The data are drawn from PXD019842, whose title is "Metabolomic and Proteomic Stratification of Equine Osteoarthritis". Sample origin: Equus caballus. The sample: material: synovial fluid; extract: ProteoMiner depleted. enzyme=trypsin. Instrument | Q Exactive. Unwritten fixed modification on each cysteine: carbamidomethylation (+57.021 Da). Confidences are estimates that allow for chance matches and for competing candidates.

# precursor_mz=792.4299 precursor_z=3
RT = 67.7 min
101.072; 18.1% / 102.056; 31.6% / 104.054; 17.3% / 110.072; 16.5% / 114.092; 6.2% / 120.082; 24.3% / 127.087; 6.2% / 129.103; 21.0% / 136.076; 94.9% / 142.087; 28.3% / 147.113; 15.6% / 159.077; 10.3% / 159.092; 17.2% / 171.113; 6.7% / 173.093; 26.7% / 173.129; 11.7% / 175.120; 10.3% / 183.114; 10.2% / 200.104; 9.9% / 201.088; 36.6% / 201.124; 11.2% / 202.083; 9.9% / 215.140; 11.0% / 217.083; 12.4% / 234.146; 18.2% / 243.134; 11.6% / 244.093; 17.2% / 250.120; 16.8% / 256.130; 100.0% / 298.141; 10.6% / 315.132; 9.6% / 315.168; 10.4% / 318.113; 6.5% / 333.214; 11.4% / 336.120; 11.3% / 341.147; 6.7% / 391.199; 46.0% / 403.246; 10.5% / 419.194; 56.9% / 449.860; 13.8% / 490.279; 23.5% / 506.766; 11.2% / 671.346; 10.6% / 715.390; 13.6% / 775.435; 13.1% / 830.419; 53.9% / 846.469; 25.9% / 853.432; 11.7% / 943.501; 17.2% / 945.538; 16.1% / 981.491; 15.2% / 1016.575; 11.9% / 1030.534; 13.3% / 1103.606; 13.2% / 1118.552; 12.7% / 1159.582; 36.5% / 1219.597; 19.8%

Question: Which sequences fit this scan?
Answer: RVFSPGADLSELSAVASNLQVSK (firm)

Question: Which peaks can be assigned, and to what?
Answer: 101.072 (imm. Q) | 102.056 (imm. E) | 120.082 (imm. F) | 129.103 (y1-H2O) | 147.113 (y1) | 234.146 (y2) | 244.093 (int. GAD) | 315.168 (int. SNL) | 333.214 (y3) | 341.147 (int. PGAD) | 403.246 (b3) | 490.279 (b4) | 506.766 (b10-H2O++) | 671.346 (b13-H2O++) | 715.390 (b7) | 775.435 (y7) | 830.419 (b8) | 846.469 (y8) | 943.501 (b9) | 945.538 (y9) | 1016.575 (y10) | 1030.534 (b10) | 1103.606 (y11) | 1159.582 (b11)
Probably co-isolated: AEMADQAAAWLTHQAGFQGAFR, 3+, precursor 793.05. Ions: 175.120 (y1) | 201.088 (b2) | 853.432 (y8) | 981.491 (y9) | 1118.552 (y10) | 1219.597 (y11)